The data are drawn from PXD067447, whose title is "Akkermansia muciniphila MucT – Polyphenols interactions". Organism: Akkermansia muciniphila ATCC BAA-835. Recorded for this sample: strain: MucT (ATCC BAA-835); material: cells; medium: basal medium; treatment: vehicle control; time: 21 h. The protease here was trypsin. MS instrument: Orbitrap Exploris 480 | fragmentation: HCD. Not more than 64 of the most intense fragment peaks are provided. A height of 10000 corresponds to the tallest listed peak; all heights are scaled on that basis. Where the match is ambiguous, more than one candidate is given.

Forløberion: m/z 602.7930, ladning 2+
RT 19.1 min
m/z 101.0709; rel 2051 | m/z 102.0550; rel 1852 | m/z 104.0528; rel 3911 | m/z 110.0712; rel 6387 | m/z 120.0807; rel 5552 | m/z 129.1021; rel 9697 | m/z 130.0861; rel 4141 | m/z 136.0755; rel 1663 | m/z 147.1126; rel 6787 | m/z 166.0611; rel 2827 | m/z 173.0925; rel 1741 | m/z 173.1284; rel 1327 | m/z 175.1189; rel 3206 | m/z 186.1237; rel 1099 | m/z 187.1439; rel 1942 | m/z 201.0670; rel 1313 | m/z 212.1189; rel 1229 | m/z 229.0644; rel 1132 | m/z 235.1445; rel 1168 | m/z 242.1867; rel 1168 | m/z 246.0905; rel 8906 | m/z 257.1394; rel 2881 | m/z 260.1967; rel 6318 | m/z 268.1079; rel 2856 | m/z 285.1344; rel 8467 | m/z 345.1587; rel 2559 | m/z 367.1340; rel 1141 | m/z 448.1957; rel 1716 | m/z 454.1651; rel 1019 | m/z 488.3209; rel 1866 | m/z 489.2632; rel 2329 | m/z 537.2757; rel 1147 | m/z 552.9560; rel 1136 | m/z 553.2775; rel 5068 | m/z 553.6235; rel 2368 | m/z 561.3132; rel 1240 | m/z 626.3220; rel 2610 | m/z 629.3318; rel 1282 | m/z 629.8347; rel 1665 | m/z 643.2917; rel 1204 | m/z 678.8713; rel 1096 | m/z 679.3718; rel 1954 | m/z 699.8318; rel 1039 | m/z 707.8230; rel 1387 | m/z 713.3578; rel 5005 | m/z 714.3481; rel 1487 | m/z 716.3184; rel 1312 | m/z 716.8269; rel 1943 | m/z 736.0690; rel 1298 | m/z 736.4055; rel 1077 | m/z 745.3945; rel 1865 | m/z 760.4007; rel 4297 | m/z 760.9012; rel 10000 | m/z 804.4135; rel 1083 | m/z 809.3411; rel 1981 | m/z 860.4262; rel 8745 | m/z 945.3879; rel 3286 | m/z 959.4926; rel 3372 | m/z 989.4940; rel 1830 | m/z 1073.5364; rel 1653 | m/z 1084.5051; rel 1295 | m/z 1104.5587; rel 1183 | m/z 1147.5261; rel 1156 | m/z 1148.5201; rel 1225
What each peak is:
mz,ion
129.1021,y1-H2O
246.0905,b2
860.4262,y8
147.1126,y1
110.0712,H immonium
260.1967,y2
120.0807,F immonium
713.3578,y7
130.0861,y1-NH3
104.0528,M immonium
959.4926,y9
945.3879,b9
626.3220,y6
345.1587,b3
489.2632,y5
1073.5364,y10
716.3184,b6
242.1867,y2-H2O
537.2757,y10²⁺
367.1340,internal HGGD
229.0644,b2-NH3
Ranking:
#1 MNVFSHGGDLK [firm, 99%]
Modifications: none | Molecular formula: C52H81N15O16S | Matched intensity: 49% | Bond coverage: 8 of 10 | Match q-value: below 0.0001 | From protein: Cobyric acid synthase (cobQ, B2UM57) | Organism: Akkermansia muciniphila | Observed mass: 1203.571 Da | Order taken from the database: G7-D9